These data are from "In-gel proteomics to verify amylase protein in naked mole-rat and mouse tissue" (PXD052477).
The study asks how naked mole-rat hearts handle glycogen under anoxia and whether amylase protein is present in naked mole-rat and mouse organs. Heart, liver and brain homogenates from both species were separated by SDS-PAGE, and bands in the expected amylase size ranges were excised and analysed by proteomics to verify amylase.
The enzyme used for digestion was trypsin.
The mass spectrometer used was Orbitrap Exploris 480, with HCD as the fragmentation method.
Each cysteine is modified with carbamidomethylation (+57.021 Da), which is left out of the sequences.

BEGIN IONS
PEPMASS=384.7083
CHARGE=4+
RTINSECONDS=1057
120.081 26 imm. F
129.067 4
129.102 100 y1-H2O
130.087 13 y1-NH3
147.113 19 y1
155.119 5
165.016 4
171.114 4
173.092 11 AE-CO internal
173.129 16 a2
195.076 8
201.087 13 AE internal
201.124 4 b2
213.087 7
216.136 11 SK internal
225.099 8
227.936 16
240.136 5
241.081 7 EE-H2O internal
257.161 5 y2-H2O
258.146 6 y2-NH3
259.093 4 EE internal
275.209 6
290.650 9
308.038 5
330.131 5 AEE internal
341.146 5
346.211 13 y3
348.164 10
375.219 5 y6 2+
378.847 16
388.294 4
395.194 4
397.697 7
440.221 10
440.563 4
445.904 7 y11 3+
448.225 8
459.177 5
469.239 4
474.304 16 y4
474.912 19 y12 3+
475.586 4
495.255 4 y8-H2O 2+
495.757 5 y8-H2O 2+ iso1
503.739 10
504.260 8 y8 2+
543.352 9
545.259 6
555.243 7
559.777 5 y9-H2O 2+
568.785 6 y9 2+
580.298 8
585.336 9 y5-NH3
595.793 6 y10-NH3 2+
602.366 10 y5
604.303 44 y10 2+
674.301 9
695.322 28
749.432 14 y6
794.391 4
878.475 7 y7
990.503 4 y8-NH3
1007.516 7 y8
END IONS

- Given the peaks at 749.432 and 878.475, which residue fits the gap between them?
  gap=129.043; residue=glutamate (E); residue mass=129.043

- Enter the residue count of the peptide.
  13 amino acid residues.

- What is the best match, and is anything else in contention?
  ISKAEEEFQKAQK
Confidence: very strong, 99%
Could also be: none

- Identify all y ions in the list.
  y1, y3, y4, y5, y6, y7, y8, y9, y10, y11 and y12.

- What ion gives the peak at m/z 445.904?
  m/z 445.904: y11 3+, the last 11 residues (KAEEEFQKAQK), charge 3+.